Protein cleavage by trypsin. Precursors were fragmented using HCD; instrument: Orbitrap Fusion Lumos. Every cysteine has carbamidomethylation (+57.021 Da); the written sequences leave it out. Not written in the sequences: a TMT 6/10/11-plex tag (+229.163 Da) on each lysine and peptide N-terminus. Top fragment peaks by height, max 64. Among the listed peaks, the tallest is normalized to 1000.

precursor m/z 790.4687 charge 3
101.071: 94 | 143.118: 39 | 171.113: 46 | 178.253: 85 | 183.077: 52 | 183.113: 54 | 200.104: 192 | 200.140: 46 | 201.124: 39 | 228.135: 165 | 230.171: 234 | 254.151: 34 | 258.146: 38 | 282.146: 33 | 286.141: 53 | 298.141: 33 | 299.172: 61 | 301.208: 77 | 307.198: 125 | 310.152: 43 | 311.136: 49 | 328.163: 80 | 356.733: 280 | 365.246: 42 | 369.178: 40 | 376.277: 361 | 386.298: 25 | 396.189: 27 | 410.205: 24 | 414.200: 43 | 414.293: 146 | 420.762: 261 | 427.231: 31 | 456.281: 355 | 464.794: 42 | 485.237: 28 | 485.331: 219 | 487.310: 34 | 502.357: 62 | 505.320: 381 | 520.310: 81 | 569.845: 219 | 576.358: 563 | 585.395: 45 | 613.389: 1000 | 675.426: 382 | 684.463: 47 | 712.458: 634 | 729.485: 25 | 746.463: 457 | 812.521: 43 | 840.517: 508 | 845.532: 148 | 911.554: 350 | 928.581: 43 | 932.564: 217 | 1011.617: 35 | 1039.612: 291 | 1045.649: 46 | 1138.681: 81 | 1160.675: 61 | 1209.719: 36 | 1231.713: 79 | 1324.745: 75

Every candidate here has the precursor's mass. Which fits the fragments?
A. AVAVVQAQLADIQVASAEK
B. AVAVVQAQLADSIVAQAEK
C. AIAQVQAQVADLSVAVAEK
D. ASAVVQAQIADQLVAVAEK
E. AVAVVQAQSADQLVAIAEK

C fits best. Number of matched b and y ions: 4 for A, 4 for B, 21 for C, 7 for D and 4 for E.

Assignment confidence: 99%
Annotation: 101.071 immonium Q; 143.118 internal VA-28; 171.113 internal VA; 183.113 internal LS-18; 200.104 internal AQ; 200.140 internal QV-28; 201.124 internal LS; 228.135 internal QV; 230.171 intact tag; 258.146 internal SVA; 286.141 internal VAD; 299.172 internal AQV; 301.208 b1; 328.163 internal QAQ; 376.277 y1; 386.298 a2; 414.200 internal QVAD; 414.293 b2; 427.231 internal AQVQ; 485.331 b3; 487.310 y2-18; 505.320 y2; 576.358 y3; 585.395 a4; 613.389 b4; 675.426 y4; 684.463 a5; 712.458 b5; 746.463 y5; 812.521 a6; 840.517 b6; 845.532 y6; 911.554 b7; 932.564 y7; 1011.617 a8; 1039.612 b8; 1045.649 y8; 1138.681 b9; 1160.675 y9; 1209.719 b10; 1231.713 y10; 1324.745 b11